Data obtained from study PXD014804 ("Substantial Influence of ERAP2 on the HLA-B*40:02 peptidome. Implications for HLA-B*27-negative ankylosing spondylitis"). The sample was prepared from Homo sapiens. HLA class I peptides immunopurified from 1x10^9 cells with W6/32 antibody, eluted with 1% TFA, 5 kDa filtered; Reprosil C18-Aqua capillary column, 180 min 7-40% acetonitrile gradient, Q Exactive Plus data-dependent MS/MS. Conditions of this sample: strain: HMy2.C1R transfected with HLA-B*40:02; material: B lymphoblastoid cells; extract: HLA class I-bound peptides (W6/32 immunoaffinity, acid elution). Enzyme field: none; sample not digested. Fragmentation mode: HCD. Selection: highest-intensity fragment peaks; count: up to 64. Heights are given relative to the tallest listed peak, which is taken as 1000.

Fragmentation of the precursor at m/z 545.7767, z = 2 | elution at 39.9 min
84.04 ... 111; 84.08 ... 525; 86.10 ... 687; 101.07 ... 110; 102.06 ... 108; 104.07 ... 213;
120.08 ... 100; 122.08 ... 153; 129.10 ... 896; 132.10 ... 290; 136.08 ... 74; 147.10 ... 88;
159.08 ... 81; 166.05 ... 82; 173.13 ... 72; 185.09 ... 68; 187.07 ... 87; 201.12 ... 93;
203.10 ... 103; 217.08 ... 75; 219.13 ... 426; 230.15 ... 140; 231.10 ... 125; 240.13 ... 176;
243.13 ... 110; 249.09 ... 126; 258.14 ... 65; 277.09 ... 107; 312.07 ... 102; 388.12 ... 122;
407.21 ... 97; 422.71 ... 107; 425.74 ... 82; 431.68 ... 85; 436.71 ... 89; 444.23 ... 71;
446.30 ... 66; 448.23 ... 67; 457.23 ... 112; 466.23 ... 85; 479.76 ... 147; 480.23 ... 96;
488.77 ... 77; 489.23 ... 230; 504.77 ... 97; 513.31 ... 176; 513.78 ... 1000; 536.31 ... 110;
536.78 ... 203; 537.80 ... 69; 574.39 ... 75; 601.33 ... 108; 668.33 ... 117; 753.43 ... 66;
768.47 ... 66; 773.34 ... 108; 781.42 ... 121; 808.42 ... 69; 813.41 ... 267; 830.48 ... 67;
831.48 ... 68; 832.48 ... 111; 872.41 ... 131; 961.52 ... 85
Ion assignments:
132.10 y1 +L
219.13 y2 +S
446.30 y4 +KV
574.39 y5 +K
425.74 y7(2+) +M[+15.9949]E
388.12 b3 +[-17.0265]-QEM[+15.9949]
773.34 b6 +EKK
872.41 b7 +V
436.71 b7(2+)
480.23 b8(2+) +S
201.12 y2-H2O
808.42 b7-CH4SO
84.04 a1
513.78 precursor-CH4SO(2+)
84.08 immonium K-NH3
86.10 immonium L/I
101.07 immonium Q
102.06 immonium E
Leading candidate: [-17.0265]-QEM[+15.9949]EKKVSL
ID confidence: high
Modified residues: cyclisation to pyroglutamate on the N-terminus and oxidation on M3
Chemical formula: C46H79N11O17S
Calculated monoisotopic mass: 1089.5376 Da
Precursor mass error: +1.1 ppm
Explained intensity: 42%
Bonds covered: 7 of 8
Taxon: Homo sapiens
Order not fixed by the main ion series: Q1-E2